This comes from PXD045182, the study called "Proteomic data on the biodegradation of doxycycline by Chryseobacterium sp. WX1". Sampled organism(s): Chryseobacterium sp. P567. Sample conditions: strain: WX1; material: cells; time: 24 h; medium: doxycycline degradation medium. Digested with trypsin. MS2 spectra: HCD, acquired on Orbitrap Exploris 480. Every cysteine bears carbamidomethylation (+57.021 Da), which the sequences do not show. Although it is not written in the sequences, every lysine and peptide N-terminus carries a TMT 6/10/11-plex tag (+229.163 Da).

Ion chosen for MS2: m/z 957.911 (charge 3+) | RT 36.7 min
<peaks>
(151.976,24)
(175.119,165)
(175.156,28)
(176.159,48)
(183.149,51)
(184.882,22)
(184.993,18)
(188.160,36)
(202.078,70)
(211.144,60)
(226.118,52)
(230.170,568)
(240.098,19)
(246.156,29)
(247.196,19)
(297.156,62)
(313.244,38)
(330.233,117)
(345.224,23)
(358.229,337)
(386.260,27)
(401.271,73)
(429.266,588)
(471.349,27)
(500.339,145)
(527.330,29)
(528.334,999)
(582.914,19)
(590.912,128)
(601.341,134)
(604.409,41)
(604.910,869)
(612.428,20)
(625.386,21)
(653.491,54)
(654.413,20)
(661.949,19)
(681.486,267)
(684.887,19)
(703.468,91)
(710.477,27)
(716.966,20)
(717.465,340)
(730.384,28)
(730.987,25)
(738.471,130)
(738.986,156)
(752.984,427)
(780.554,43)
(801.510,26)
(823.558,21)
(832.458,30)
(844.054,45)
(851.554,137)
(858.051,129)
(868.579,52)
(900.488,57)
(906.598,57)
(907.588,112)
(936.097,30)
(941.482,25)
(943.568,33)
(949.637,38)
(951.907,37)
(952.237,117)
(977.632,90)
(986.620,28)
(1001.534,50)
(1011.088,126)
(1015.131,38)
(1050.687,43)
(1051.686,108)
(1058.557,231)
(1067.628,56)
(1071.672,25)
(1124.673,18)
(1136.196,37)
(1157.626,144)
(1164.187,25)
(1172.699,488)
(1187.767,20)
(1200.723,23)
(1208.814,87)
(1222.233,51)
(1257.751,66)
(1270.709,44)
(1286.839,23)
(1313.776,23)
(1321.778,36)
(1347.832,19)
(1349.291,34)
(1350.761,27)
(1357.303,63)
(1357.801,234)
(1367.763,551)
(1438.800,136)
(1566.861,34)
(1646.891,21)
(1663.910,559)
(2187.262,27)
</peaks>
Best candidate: QAVPLLKPQAPIVGTGLEQQVAR (prob. 0.99)
Modified residues: only the fixed ones; Cleavages seen: 21 of 22; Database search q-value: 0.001; Observed mass: 2870.711 Da; Residues the ladder does not order: none
Interpreted peaks: 175.119 [y1] | 183.149 [PL-28 internal] | 211.144 [PL internal] | 226.118 [PQ internal] | 230.170 [whole tag] | 246.156 [y2] | 297.156 [PQA internal] | 330.233 [a1] | 345.224 [y3] | 358.229 [b1] | 401.271 [a2] | 429.266 [b2] | 471.349 [LK internal] | 500.339 [a3] | 528.334 [b3] | 601.341 [y5] | 604.910 [b7(2+)] | 625.386 [b4] | 654.413 [KPQA internal] | 681.486 [PLLK internal] | 710.477 [a5] | 717.465 [b9(2+)] | 730.384 [y6] | 738.471 [b5] | 752.984 [b10(2+)] | 801.510 [b11(2+)] | 823.558 [a6] | 832.458 [y16(2+)] | 851.554 [b6] | 858.051 [b12(2+)] | 900.488 [y8] | 906.598 [PLLKPQ internal] | 907.588 [b13(2+)] | 936.097 [b14(2+)] | 951.907 [prec-18(3+)] | 952.237 [prec-17(3+)] | 986.620 [b15(2+)] | 1001.534 [y9] | 1011.088 [y17(2+)] | 1015.131 [b16(2+)] | 1058.557 [y10] | 1067.628 [y18(2+)] | 1071.672 [b17(2+)] | 1136.196 [b18(2+)] | 1157.626 [y11] | 1164.187 [y20-17(2+)] | 1172.699 [y20(2+)] | 1208.814 [b7] | 1222.233 [y21(2+)] | 1257.751 [y22(2+)] | 1270.709 [y12] | 1313.776 [b21(2+)] | 1367.763 [y13] | 1438.800 [y14] | 1566.861 [y15] | 1646.891 [y16-17] | 1663.910 [y16]